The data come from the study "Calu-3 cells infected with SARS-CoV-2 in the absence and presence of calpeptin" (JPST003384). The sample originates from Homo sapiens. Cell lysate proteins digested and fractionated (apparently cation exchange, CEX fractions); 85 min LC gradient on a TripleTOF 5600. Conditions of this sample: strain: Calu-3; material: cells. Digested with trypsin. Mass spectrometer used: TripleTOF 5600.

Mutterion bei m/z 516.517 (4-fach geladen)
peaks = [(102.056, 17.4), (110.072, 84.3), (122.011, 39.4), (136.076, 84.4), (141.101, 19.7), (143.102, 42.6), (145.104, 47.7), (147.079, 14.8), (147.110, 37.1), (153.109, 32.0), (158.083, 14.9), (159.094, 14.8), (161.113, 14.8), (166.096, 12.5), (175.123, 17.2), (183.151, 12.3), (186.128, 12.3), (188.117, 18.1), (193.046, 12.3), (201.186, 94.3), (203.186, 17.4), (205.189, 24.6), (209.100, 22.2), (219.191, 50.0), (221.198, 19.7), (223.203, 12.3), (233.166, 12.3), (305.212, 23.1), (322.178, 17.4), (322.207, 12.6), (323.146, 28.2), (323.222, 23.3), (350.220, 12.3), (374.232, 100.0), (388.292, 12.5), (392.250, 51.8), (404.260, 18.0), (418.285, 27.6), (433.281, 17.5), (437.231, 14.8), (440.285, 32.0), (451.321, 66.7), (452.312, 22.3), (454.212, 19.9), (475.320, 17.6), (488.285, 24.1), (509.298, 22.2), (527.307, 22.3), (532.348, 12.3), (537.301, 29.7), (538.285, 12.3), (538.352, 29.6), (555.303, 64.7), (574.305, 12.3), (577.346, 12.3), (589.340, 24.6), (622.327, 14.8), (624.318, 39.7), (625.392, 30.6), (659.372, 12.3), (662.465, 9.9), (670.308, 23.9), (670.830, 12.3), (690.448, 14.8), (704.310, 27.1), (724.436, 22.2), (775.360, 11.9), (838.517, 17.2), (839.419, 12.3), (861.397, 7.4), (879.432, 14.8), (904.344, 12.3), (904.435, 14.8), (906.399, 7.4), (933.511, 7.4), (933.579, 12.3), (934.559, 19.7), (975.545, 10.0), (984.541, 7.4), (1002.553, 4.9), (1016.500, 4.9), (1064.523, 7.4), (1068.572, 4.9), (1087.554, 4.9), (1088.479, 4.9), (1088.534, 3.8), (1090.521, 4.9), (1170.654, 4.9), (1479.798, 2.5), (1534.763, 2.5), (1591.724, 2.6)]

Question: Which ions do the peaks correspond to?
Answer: 102.056 -> imm(E); 110.072 -> imm(H); 136.076 -> imm(Y); 323.146 -> int. AHN; 392.250 -> b(1)+; 451.321 -> y(1)+; 488.285 -> y(6)++; 527.307 -> a(2)+; 537.301 -> b(2)-H2O+; 538.352 -> y(2)+; 555.303 -> b(2)+; 625.392 -> y(3)+; 670.308 -> b(9)++; 704.310 -> b(3)+; 775.360 -> b(4)+; 975.545 -> y(6)+; 1088.534 -> b(7)+

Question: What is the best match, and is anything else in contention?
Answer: [+304.2054]-SYC[+45.9877]AEIAHNVSSK[+304.2054] - very strong

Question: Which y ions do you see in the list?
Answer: y1, y2, y3 and y6.

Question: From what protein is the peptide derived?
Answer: Large ribosomal subunit protein eL32 (RPL32, P62910), residues 94 to 106.